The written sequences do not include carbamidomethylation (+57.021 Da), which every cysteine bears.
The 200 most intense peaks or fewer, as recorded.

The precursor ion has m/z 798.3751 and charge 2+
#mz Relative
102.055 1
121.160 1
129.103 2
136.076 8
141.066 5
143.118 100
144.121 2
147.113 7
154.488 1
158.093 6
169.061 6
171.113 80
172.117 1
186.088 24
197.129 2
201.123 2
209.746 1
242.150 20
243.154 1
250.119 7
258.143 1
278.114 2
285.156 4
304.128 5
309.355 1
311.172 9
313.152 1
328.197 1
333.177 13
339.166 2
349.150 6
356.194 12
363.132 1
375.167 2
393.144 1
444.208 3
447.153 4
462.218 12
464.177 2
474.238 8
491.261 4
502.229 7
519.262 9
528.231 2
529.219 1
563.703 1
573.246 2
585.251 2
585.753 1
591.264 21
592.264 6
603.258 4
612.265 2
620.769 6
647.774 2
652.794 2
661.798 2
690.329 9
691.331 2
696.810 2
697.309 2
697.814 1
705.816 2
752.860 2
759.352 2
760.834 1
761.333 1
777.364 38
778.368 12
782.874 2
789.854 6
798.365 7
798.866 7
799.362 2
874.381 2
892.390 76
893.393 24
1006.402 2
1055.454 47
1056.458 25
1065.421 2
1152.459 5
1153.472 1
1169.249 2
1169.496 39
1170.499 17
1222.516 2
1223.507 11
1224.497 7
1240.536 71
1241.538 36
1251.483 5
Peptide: GKAVANYDSVEEGEK
Certainty: high, 90%
Calculated monoisotopic mass: 1594.7475 Da
Precursor error: -7.4 ppm
Intensity explained: 85%
Source protein: Peroxisomal multifunctional enzyme type 2 (HSD17B4, P51659)
Protein's organism: Homo sapiens
Precursor neutral mass: 1594.736 Da
Order not fixed by the main ion series: G1-K2, A3-V4, G13-E14
Assigned peaks: y_1 = 147.11, y_3 = 333.18, y_4 = 462.22, y_5 = 591.26, y_6 = 690.33, y_7 = 777.36, y_8 = 892.39, y_9 = 1055.45, y_9^2 = 528.23, y_10 = 1169.50, y_10^2 = 585.25, y_11 = 1240.54, y_11^2 = 620.77, y_13^2 = 705.82, y_1-18 = 129.10, y_2-18 = 258.14, y_4-18 = 444.21, y_5-18 = 573.25, y_7-18 = 759.35, y_8-18 = 874.38, y_10-17 = 1152.46, y_11-18 = 1222.52, y_11-17 = 1223.51, y_12-17^2 = 661.80, y_13-17^2 = 697.31, AV-28 internal = 143.12, AN-28 internal = 158.09, AV internal = 171.11, AN internal = 186.09, AVA internal = 242.15, NY-28 internal = 250.12, NY internal = 278.11, VAN internal = 285.16, ANY internal = 349.15, AVAN internal = 356.19, NYD internal = 393.14, ANYD internal = 464.18, Imm-E = 102.06, Imm-Y = 136.08, AV-28 internal M+1 = 144.12, AV internal M+1 = 172.12, AVA internal M+1 = 243.15, y_10^2 M+1 = 585.75, y_5 M+1 = 592.26, y_6 M+1 = 691.33, y_13-17^2 M+1 = 697.81, y_7 M+1 = 778.37, y_8 M+1 = 893.39, y_9 M+1 = 1056.46, y_10-17 M+1 = 1153.47, y_10 M+1 = 1170.50, y_11 M+1 = 1241.54

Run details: Derived from Homo sapiens. Fragmentation method: HCD.